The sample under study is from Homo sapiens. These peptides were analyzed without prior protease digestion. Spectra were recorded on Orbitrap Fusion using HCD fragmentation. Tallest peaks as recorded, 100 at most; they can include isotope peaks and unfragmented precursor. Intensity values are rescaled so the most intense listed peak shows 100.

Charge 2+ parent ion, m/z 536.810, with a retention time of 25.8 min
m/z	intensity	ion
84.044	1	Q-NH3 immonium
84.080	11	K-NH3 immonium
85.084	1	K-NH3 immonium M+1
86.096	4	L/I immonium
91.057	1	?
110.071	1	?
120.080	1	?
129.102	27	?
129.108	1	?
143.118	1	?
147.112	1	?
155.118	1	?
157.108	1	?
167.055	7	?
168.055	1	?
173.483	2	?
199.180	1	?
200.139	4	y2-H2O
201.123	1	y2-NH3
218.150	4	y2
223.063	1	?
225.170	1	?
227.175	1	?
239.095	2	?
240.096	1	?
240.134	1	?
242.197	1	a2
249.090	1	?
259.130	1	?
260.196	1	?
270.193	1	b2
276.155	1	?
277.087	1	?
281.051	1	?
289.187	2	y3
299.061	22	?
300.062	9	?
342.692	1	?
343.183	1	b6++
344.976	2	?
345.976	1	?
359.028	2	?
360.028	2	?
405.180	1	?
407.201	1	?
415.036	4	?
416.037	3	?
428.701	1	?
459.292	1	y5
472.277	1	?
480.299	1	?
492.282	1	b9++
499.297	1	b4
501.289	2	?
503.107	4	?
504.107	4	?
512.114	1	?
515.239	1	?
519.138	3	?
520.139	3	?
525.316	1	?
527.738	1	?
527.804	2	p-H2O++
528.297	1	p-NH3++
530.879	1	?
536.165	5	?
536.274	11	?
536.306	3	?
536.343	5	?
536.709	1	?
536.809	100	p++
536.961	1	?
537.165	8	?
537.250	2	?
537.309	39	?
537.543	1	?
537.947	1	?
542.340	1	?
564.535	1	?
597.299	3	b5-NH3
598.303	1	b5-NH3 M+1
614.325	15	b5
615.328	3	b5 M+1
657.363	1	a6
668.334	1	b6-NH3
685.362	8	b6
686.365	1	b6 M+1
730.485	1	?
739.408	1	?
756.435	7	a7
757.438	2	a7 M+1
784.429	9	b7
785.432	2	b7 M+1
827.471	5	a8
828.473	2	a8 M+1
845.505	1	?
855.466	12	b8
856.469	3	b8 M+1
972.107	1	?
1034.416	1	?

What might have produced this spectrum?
{"RLTQDAVAKA": "99%"}

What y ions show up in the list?
y2, y3 and y5.

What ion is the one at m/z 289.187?
m/z 289.187 corresponds to y3, i.e. the last 3 residues (AKA), charge 1+.